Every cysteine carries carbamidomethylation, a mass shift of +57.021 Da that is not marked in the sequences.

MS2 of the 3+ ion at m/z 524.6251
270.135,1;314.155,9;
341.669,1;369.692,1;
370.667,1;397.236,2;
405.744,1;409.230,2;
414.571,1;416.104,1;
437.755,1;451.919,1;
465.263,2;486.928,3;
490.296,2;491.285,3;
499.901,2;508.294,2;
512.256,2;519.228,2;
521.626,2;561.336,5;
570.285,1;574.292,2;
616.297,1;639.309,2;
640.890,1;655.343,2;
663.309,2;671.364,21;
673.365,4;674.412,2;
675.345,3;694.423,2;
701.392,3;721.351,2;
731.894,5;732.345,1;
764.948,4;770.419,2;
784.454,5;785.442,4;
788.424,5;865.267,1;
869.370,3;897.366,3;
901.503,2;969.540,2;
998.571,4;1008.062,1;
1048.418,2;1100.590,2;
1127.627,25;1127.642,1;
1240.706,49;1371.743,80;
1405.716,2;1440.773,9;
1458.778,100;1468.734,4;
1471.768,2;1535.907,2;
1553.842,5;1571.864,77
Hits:
1) ISMLEK(+86.04)IYVHPR [0.90]
Modifications: hydroxyisobutyrylation on K6
Chemical formula: C72H118N18O19S
Theoretical neutral mass: 1570.8541 Da
Precursor mass error: -0.4 ppm
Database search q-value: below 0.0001
Protein match: Prothrombin (F2, P19221)
Observed mass: 1570.853 Da
Peak labels:
409.23 y3
508.29 y4
671.36 y5
784.45 y6
998.57 y7
1127.63 y8
1240.71 y9
1371.74 y10
1458.78 y11
486.93 y11 3+
574.29 b5
788.42 b6
901.50 b7
491.29 y7-NH3 2+
1440.77 y11-H2O
314.16 b3-H2O
770.42 b6-H2O
1571.86 precursor

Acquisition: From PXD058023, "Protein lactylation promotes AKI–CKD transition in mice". Sample source (organism): Mus musculus. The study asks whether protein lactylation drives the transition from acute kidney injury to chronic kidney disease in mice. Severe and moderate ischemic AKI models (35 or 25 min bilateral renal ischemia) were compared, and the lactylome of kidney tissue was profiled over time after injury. The sample: material: kidney. Digest: trypsin. Instrument of acquisition: timsTOF Pro. Charge deconvolution was applied to those fragments whose charge was readable.